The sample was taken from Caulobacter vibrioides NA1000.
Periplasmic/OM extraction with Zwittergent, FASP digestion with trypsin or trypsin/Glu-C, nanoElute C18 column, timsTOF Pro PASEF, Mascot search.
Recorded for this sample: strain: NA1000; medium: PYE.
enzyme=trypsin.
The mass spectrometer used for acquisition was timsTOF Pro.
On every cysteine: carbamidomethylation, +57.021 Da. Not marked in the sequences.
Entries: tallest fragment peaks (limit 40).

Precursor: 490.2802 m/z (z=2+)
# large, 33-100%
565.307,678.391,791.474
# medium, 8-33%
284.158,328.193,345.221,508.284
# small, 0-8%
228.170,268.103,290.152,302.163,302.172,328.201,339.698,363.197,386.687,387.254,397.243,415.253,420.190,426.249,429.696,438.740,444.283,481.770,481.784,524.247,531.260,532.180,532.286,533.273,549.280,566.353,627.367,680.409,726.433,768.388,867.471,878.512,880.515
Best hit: TSLIGYGLR
Match confidence: 0.99
Modified residues: none
Elemental formula: C44H74N12O13
Theoretical neutral mass: 978.5498 Da
Error: -4.1 ppm
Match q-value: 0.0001
From protein: Outer membrane protein assembly factor BamA (bamA, A0A0H3C9L0)
Position in protein: 574-582
Protein's organism: Caulobacter vibrioides
Identified fragments: 284.158 = b3-H2O+, 302.172 = b3+, 328.201 = y3-NH3+, 339.698 = y6++, 345.221 = y3+, 397.243 = b4-H2O+, 415.253 = b4+, 481.770 = parent-NH3++, 508.284 = y4+, 565.307 = y5+, 678.391 = y6+, 791.474 = y7+, 878.512 = y8+